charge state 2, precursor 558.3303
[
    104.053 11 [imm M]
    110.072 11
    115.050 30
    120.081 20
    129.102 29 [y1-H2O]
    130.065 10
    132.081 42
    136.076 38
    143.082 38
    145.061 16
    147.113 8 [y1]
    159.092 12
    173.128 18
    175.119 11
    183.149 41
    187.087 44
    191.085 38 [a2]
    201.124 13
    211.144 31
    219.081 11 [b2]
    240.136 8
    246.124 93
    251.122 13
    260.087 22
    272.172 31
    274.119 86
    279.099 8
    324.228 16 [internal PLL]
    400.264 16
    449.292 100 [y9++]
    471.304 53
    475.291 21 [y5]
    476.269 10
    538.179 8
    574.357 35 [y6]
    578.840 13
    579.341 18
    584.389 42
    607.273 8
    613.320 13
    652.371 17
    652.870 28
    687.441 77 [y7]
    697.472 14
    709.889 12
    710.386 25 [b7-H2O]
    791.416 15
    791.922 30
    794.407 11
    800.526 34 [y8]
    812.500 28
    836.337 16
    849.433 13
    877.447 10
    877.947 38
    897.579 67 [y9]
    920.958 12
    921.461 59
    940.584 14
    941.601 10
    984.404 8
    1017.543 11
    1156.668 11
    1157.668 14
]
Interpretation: SMPLLVSGAIK
Match confidence: 0.99
Theoretical neutral mass: 1114.6420 Da; Cleavages seen: 6 of 10; Protein match: Putative transcriptional regulator, Crp/Fnr family (Celly_3270, F0RF70); Position in protein: 45-55; Precursor neutral mass: 1114.646 Da; Stretches of unproven order: S1-M2, S7-I10

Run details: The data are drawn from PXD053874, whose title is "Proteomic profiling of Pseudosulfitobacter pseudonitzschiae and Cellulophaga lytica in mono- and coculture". Species in the dataset: Cellulophaga lytica and Pseudosulfitobacter pseudonitzschiae. Proteins were subjected to digestion with trypsin. MS instrument: Orbitrap Exploris 480 | fragmentation: HCD.